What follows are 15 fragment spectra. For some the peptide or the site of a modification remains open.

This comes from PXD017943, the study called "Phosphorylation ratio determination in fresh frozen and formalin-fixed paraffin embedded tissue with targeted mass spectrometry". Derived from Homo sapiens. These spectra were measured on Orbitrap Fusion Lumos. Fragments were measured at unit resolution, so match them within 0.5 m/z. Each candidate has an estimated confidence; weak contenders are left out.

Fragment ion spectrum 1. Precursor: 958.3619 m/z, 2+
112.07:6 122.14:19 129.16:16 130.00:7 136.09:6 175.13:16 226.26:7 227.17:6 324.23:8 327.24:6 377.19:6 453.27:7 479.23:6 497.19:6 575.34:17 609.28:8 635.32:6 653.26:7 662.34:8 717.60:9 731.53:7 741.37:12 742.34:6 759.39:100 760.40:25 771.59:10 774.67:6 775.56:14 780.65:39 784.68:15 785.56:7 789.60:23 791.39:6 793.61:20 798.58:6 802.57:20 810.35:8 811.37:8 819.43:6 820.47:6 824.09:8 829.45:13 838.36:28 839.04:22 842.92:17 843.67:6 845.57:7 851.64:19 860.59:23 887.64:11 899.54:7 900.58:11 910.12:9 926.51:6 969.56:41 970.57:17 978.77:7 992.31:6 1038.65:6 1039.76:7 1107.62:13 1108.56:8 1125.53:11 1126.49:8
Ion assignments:
mz,ion
175.13,y1
377.19,y3
575.34,y5
662.34,y6
759.39,y7
969.56,y9
1038.65,y10-H3PO4
1125.53,y11-H3PO4
775.56,y14-H3PO4²⁺
760.40,y7 13C
970.57,y9 13C
1126.49,y11-H3PO4 13C
Top candidate: TS[Phospho]S[Phospho]KESS[Phospho]PIPSPTSDR
Reliability: 0.25
Competing matches: T[Phospho]SS[Phospho]KESS[Phospho]PIPSPTSDR (prob. 0.20); T[Phospho]S[Phospho]SKESS[Phospho]PIPSPTSDR (prob. 0.15); TS[Phospho]SKES[Phospho]S[Phospho]PIPSPTSDR (prob. 0.10)
These differ only in where the modification sits.

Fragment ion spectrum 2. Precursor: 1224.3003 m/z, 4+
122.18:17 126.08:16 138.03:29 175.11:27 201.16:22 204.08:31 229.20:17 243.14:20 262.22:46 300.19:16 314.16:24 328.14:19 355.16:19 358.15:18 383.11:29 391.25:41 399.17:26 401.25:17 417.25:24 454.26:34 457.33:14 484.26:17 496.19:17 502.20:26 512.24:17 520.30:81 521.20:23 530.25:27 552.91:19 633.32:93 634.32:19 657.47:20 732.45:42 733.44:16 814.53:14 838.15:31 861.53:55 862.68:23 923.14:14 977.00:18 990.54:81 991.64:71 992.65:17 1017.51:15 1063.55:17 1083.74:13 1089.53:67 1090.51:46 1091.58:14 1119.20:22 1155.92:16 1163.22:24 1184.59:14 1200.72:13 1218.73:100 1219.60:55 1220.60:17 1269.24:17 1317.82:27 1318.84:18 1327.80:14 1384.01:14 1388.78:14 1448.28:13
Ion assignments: none made
Top candidate: no peptide assigned

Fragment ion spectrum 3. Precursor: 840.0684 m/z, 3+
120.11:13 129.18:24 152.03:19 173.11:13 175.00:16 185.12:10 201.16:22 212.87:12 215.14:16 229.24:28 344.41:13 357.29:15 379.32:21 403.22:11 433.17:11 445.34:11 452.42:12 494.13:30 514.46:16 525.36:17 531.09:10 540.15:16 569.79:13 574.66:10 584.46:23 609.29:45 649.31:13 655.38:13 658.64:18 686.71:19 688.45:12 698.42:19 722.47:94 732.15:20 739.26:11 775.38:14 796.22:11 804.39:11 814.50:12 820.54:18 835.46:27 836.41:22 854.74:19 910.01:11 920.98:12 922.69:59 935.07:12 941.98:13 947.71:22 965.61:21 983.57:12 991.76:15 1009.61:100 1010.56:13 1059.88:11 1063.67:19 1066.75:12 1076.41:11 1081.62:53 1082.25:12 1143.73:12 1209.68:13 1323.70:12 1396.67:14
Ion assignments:
mz,ion
379.32,y3
494.13,y4
609.29,y5
722.47,y6
835.46,y7
922.69,y8
1009.61,y9
1209.68,y11
357.29,b3
655.38,b11²⁺
1396.67,b12
129.18,y1-H2O
983.57,b9-H3PO4
1063.67,b9-H2O
1081.62,b9 or y19²⁺
1010.56,y9 13C
Top candidate: EKVS[Phospho]SIDLEIDSLSSLLDDMTK
Reliability: 0.65
Competing matches: EKVSS[Phospho]IDLEIDSLSSLLDDMTK (prob. 0.30)
These differ only in where the modification sits.
From protein: Zyxin (ZYX, Q15942)
Protein's organism: Homo sapiens

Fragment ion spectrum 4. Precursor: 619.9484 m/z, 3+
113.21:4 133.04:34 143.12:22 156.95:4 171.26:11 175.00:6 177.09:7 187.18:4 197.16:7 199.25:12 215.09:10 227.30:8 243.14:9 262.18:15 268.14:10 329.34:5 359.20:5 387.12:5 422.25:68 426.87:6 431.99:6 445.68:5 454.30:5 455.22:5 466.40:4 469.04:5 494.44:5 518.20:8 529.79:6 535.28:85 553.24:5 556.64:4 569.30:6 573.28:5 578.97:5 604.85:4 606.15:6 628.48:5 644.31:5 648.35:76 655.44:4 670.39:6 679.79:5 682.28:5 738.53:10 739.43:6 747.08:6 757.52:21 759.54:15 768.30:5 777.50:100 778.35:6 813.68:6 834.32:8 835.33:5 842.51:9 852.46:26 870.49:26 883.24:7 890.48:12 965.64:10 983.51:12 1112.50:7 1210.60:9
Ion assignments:
mz,ion
262.18,y2
422.25,y3
535.28,y4
268.14,y4²⁺
648.35,y5
777.50,y6
890.48,y7
171.26,b2
329.34,b4
573.28,b6
1210.60,b11
842.51,b15²⁺
870.49,b9-H3PO4
983.51,b10-H3PO4
1112.50,b11-H3PO4
143.12,a2
778.35,y6 13C
Top candidate: GLGTDEDS[Phospho]LIEIIC[Carbamidomethyl]SR
Reliability: 0.80
Competing matches: GLGT[Phospho]DEDSLIEIIC[Carbamidomethyl]SR (prob. 0.15)
These differ only in where the modification sits.

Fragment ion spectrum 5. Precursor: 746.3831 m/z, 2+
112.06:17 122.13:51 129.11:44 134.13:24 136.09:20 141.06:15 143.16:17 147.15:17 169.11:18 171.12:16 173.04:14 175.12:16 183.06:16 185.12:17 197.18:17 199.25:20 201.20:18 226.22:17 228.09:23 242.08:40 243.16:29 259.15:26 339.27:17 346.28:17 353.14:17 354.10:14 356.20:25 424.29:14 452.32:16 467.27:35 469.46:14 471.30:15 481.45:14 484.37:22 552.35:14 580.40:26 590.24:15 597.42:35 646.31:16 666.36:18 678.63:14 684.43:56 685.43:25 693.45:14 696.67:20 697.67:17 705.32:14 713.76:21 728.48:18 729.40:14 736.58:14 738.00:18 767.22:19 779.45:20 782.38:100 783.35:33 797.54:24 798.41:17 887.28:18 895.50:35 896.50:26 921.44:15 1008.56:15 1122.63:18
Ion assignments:
mz,ion
147.15,y1
346.28,y4
782.38,y8
895.50,y9
1008.56,y10
1122.63,y11
129.11,b2
242.08,b3
484.37,b5
597.42,b6
201.20,y2-NH3
684.43,y8-H3PO4
797.54,y9-H3PO4
467.27,b5-NH3
580.40,b6-NH3
693.45,b7-NH3
783.35,y8 13C
896.50,y9 13C
Top candidate: GALQNIIPAST[Phospho]GAAK
Reliability: 0.55
Competing matches: GALQNIIPAS[Phospho]TGAAK (prob. 0.45)
These differ only in where the modification sits.
From protein: Glyceraldehyde-3-phosphate dehydrogenase (GAPDH, P04406)
Protein's organism: Homo sapiens

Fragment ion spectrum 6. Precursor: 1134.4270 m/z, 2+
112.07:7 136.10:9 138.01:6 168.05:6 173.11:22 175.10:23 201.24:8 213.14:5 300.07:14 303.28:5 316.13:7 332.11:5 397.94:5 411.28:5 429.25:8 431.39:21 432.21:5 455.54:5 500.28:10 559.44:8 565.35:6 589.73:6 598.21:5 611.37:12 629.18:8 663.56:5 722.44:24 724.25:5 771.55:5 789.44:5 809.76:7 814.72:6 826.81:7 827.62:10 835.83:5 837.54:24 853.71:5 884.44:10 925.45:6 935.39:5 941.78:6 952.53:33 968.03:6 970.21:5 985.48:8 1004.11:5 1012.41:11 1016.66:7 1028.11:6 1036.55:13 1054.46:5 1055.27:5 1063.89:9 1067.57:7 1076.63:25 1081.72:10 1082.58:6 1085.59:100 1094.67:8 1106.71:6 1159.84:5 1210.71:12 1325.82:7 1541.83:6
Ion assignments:
mz,ion
175.10,y1
303.28,y2
431.39,y3
559.44,y4
722.44,y5
837.54,y6
952.53,y7
1081.72,y8
1210.71,y9
663.56,y10²⁺
1541.83,y12
771.55,y12²⁺
201.24,b2
316.13,b3
598.21,b5
884.44,y14-H2O²⁺
985.48,y16-H3PO4²⁺
500.28,b5-H3PO4
925.45,b8-H2O
173.11,a2
1085.59,p-H3PO4²⁺
136.10,Y immonium
432.21,y3 13C
1082.58,y8 13C
Top candidate: SLDS[Phospho]DESEDEEDDYQQKR
Reliability: 0.95
Theoretical neutral mass: 2266.8387 Da
Explained intensity: 56%
Backbone bonds with an ion: 14 of 17
From protein: 28 kDa heat- and acid-stable phosphoprotein (PDAP1, Q13442)
Protein's organism: Homo sapiens

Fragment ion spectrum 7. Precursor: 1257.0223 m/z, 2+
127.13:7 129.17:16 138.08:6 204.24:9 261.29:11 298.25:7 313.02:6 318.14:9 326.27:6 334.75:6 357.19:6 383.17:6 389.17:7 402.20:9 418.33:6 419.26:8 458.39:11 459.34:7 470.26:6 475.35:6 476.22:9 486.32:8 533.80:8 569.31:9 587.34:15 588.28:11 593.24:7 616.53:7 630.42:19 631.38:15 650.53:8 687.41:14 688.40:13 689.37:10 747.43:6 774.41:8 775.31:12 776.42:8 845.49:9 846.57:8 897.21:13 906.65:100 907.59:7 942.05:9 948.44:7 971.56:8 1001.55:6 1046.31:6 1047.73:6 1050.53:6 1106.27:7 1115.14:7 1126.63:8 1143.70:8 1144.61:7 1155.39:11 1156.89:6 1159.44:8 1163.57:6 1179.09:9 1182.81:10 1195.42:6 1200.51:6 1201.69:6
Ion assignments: none made
Top candidate: none found

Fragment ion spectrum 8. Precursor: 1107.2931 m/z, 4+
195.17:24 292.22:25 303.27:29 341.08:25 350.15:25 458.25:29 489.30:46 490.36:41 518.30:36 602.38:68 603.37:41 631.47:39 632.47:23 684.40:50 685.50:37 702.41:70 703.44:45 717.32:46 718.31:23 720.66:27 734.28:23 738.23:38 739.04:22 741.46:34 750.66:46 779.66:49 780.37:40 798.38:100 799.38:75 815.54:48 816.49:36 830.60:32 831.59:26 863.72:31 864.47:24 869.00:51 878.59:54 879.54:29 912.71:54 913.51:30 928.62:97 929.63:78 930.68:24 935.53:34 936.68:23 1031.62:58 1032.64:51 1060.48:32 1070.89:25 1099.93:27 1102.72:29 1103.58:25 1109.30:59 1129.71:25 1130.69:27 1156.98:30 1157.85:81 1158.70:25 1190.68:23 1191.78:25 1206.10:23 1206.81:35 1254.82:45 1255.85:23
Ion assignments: none made
Top candidate: unidentified

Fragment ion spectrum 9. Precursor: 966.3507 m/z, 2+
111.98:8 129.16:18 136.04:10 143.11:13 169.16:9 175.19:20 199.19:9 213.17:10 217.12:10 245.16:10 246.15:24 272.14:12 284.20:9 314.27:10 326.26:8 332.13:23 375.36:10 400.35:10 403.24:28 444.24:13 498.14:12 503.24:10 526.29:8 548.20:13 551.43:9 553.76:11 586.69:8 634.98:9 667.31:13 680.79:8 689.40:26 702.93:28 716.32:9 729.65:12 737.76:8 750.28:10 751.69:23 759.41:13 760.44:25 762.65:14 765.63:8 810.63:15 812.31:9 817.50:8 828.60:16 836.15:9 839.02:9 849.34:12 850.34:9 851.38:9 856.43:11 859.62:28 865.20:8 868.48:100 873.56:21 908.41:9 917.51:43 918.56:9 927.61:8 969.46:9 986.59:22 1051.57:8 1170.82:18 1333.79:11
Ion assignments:
mz,ion
175.19,y1
246.15,y2
375.36,y3
503.24,y4
689.40,y6
765.63,y12²⁺
217.12,b2
332.13,b3
403.24,b4
986.59,y9-H3PO4
551.43,y10-H3PO4²⁺
634.98,y11-H3PO4²⁺
199.19,b2-H2O
548.20,b5-H2O
750.28,b7-H3PO4
917.51,p-H3PO4²⁺
136.04,Y immonium
Top candidate: DTDAYS[Phospho]DLS[Phospho]DGEKEAR
Reliability: 0.99
Theoretical neutral mass: 1930.6871 Da
Explained intensity: 30%
Backbone bonds with an ion: 8 of 15
From protein: Protein FAM131B (FAM131B, Q86XD5)
Protein's organism: Homo sapiens

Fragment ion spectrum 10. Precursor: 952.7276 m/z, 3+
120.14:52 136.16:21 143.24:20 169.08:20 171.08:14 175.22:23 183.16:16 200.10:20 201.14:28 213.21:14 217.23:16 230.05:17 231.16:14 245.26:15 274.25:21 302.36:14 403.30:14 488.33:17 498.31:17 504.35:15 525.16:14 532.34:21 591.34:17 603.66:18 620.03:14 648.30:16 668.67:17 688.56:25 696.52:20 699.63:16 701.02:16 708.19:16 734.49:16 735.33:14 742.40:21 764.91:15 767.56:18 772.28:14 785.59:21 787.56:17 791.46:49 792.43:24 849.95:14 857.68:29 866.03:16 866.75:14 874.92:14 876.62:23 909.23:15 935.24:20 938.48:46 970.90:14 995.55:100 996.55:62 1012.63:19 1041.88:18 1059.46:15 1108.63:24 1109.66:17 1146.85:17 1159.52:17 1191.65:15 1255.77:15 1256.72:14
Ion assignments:
mz,ion
175.22,y1
274.25,y2
403.30,y3
532.34,y4
734.49,y6
791.46,y7
938.48,y8
995.55,y9
498.31,y9²⁺
1108.63,y10
1255.77,y11
504.35,b5
591.34,b6
648.30,b7
876.62,b11
874.92,b18²⁺
688.56,b16-H3PO4²⁺
866.03,b18-H2O²⁺
143.24,a2
120.14,F immonium
792.43,y7 13C
996.55,y9 13C
1109.66,y10 13C
1256.72,y11 13C
Top candidate: AVFGESGGGGGS[Phospho]GEDEQFLGFGSDEEVR
Reliability: 0.80
Competing matches: AVFGES[Phospho]GGGGGSGEDEQFLGFGSDEEVR (prob. 0.15)
These differ only in where the modification sits.
From protein: Histone-lysine N-methyltransferase 2A (KMT2A, Q03164)
Protein's organism: Homo sapiens

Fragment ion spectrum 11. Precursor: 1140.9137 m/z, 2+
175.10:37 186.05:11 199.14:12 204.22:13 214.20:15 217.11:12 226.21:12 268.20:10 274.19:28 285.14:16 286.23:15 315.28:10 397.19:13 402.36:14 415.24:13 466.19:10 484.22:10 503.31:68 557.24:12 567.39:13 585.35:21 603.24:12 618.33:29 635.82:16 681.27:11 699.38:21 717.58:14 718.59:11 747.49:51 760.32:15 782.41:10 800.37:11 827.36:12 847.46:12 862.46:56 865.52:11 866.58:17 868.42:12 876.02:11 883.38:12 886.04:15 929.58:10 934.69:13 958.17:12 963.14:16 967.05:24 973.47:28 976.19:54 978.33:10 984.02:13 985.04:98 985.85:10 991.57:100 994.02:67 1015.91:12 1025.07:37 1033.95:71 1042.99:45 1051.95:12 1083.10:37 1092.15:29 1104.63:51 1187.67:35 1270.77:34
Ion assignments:
mz,ion
175.10,y1
274.19,y2
402.36,y3
503.31,y4
618.33,y5
747.49,y6
862.46,y7
991.57,y8
1104.63,y9
217.11,b2
973.47,y8-H2O
1187.67,y10-H3PO4
876.02,y14-H3PO4²⁺
984.02,y16-H3PO4²⁺
199.14,b2-H2O
415.24,b4-H2O
603.24,b6-H3PO4
978.33,b8-H2O
1092.15,p-H3PO4²⁺
Top candidate: ESSES[Phospho]TNT[Phospho]T[Phospho]IEDEDTKVR
Reliability: 0.25
Competing matches: ESSEST[Phospho]NT[Phospho]T[Phospho]IEDEDTKVR (prob. 0.15); ESS[Phospho]ES[Phospho]T[Phospho]NTTIEDEDTKVR (prob. 0.10); ESSES[Phospho]T[Phospho]NTT[Phospho]IEDEDTKVR (prob. 0.10)
These differ only in where the modification sits.

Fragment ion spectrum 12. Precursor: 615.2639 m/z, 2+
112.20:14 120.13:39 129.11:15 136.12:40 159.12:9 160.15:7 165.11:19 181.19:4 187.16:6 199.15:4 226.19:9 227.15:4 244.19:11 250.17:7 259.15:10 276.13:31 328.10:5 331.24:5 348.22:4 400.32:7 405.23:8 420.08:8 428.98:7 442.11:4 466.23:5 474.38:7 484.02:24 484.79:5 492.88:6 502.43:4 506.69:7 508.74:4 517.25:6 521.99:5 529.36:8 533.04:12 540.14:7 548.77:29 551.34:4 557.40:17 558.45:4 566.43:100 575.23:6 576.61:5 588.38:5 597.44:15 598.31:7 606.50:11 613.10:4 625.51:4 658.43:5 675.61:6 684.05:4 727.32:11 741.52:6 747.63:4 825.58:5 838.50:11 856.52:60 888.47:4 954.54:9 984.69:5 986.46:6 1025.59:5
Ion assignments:
mz,ion
244.19,y2
400.32,y3
529.36,y4
658.43,y5
954.54,y7
276.13,b2
405.23,b3
986.46,b7
129.11,y1-H2O
226.19,y2-H2O
727.32,y6-H3PO4
856.52,y7-H3PO4
492.88,y8-H3PO4²⁺
259.15,b2-NH3
474.38,b4-H3PO4
888.47,b7-H3PO4
566.43,p-H3PO4²⁺
606.50,p-H2O²⁺
Top candidate: FQES[Phospho]EERPK
Reliability: 0.99
Theoretical neutral mass: 1228.5125 Da
Explained intensity: 44%
Backbone bonds with an ion: 6 of 8
From protein: Heat shock 70 kDa protein 4 (HSPA4, P34932)
Protein's organism: Homo sapiens

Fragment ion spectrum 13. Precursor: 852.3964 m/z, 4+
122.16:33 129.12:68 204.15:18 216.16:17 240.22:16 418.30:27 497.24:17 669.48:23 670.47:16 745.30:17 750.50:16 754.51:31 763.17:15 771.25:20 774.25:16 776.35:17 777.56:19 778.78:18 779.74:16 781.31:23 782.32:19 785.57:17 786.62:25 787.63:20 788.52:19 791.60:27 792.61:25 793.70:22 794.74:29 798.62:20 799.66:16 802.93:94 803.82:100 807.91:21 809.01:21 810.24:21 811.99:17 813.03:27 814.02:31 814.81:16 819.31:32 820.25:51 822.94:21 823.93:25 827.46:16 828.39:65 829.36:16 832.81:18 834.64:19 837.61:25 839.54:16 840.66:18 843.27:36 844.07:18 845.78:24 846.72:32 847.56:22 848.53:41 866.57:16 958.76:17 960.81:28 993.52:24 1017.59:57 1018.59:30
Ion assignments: none made
Top candidate: no confident match

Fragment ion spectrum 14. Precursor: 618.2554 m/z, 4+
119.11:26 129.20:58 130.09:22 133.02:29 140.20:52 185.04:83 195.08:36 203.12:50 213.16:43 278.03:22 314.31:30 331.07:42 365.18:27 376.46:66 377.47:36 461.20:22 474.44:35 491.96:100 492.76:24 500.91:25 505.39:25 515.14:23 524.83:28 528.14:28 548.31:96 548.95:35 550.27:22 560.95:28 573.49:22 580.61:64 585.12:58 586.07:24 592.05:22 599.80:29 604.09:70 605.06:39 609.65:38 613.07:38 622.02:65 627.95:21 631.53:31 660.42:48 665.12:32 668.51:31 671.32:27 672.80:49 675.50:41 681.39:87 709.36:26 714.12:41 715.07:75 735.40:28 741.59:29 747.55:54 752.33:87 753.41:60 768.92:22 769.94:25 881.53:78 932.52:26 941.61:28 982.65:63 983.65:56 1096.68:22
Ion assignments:
mz,ion
376.46,y3
505.39,y4
752.33,y6
881.53,y7
982.65,y8
613.07,y10²⁺
129.20,y1-H2O
735.40,y6-NH3
213.16,b2-H3PO4
314.31,b3-H3PO4
Top candidate: ET[Phospho]TC[Carbamidomethyl]SKESNEELTESC[Carbamidomethyl]ETKK
Reliability: 0.40
Competing matches: ETTC[Carbamidomethyl]SKES[Phospho]NEELTESC[Carbamidomethyl]ETKK (prob. 0.35); ETT[Phospho]C[Carbamidomethyl]SKESNEELTESC[Carbamidomethyl]ETKK (prob. 0.20)
These differ only in where the modification sits.
From protein: Kininogen-1 (KNG1, P01042)
Protein's organism: Homo sapiens

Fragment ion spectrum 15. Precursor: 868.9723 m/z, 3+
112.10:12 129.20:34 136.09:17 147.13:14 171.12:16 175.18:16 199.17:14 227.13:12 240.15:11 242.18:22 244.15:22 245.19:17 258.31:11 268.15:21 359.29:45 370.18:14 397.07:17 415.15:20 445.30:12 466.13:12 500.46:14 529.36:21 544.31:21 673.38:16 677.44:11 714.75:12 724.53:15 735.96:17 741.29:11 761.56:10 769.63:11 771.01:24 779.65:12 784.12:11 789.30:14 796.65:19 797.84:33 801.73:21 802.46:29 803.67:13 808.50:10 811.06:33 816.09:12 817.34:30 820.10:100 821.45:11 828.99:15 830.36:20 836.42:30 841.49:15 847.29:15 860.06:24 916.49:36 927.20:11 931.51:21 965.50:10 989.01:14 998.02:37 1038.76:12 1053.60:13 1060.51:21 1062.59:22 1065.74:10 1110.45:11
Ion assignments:
mz,ion
175.18,y1
359.29,y3
544.31,y5
673.38,y6
802.46,y7
931.51,y8
1060.51,y9
817.34,y14²⁺
965.50,y16²⁺
916.49,y16-H3PO4²⁺
998.02,y17-H3PO4²⁺
1062.59,y18-H3PO4²⁺
171.12,b2-H3PO4
415.15,b4-H3PO4
828.99,b13-H2O²⁺
244.15,y2-H2O or y4²⁺
724.53,y12²⁺ or b12-H3PO4²⁺
836.42,p-H3PO4³⁺
136.09,Y immonium
Top candidate: S[Phospho]TDEYS[Phospho]EADEEEEEEEGKPSR
Reliability: 0.50
Competing matches: ST[Phospho]DEYS[Phospho]EADEEEEEEEGKPSR (prob. 0.45)
These differ only in where the modification sits.
From protein: Remodeling and spacing factor 1 (RSF1, Q96T23)
Protein's organism: Homo sapiens